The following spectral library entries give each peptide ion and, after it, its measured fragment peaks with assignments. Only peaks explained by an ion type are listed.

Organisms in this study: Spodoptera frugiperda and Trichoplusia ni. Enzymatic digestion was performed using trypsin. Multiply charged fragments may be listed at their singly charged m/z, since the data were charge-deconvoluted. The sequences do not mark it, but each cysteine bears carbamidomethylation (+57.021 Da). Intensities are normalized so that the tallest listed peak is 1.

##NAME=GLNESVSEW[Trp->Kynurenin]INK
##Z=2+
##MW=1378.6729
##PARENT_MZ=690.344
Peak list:
> 129.102 | 0.33 "y1-H2O"
> 130.086 | 0.11 "y1-NH3"
> 143.118 | 1.00 "a2"
> 147.113 | 0.21 "y1"
> 171.113 | 0.44 "b2"
> 243.145 | 0.05 "y2-H2O"
> 244.130 | 0.12 "y2-NH3"
> 261.156 | 0.64 "y2"
> 285.156 | 0.23 "b3"
> 313.114 | 0.16 "int NES-H2O"
> 331.124 | 0.09 "int NES"
> 374.240 | 0.19 "y3"
> 407.157 | 0.26 "int SEW[Trp->Kynurenin]"
> 414.197 | 0.09 "b4"
> 506.226 | 0.06 "int VSEW[Trp->Kynurenin]"
> 520.241 | 0.09 "int SEW[Trp->Kynurenin]I"
> 564.315 | 0.15 "y4"
> 693.357 | 0.09 "y5"
> 780.387 | 0.43 "y6"
> 879.457 | 0.16 "y7"
> 948.479 | 0.04 "y8-H2O"
> 966.489 | 0.28 "y8"
> 1095.535 | 0.07 "y9"
> 1209.576 | 0.05 "y10"
END
How sure: 90%

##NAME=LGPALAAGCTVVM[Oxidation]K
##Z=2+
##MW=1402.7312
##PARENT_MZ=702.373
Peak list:
> 129.102 | 0.22 "y1-H2O"
> 130.086 | 0.12 "y1-NH3"
> 147.113 | 0.24 "y1"
> 171.113 | 0.08 "b2"
> 226.118 | 0.82 "int GPA"
> 230.150 | 0.16 "y2-CH4SO"
> 268.165 | 0.55 "b3"
> 276.137 | 0.09 "y2-H2O"
> 282.182 | 0.62 "int PAL"
> 294.148 | 0.74 "y2"
> 311.207 | 1.00 "a4"
> 329.218 | 0.28 "y3-CH4SO"
> 339.203 | 0.77 "b4"
> 353.218 | 0.22 "int PALA"
> 393.216 | 0.59 "y3"
> 418.175 | 0.07 "int GCTV"
> 424.295 | 0.47 "a5"
> 428.290 | 0.08 "y4-CH4SO"
> 452.284 | 0.25 "b5"
> 481.276 | 0.17 "int PALAAG"
> 492.284 | 0.14 "y4"
> 495.330 | 0.16 "a6"
> 523.323 | 0.10 "b6"
> 529.335 | 0.08 "y5-CH4SO"
> 593.333 | 0.08 "y5"
> 689.367 | 0.08 "y6-CH4SO"
> 746.386 | 0.52 "y7-CH4SO"
> 753.365 | 0.11 "y6"
> 810.384 | 0.53 "y7"
> 817.422 | 0.62 "y8-CH4SO"
> 881.420 | 0.61 "y8"
> 888.461 | 0.81 "y9-CH4SO"
> 952.458 | 0.85 "y9"
> 1001.542 | 0.36 "y10-CH4SO"
> 1065.543 | 0.32 "y10"
> 1072.579 | 0.13 "y11-CH4SO"
> 1136.581 | 0.12 "y11"
> 1169.638 | 0.08 "y12-CH4SO"
> 1233.631 | 0.08 "y12"
END
How sure: 99%